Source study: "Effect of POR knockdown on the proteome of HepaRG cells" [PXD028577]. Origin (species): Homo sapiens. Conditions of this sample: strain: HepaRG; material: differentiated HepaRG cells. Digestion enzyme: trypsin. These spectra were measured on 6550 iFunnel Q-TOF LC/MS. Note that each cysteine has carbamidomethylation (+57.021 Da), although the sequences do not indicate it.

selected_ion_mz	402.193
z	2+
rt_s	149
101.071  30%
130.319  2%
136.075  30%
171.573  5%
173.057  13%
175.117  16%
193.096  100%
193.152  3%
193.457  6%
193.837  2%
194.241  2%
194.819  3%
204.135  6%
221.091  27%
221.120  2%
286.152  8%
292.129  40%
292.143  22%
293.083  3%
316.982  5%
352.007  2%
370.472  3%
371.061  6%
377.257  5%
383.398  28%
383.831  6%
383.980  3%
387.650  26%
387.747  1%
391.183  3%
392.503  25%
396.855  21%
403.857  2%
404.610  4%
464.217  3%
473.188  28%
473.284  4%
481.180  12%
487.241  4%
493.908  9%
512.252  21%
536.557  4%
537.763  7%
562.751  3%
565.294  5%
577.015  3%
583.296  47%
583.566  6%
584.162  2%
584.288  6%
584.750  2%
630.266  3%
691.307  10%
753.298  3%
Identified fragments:
175.117	y1 +R
512.252	y4 +EAH
583.296	y5 +A
292.143	y5++
221.091	b2 +GY
292.129	b3 +A
565.294	y5-H2O
193.096	a2
136.075	imm Y
Proposed peptide: GYAEAHR
Reliability: moderate
Alternative assignments: none in contention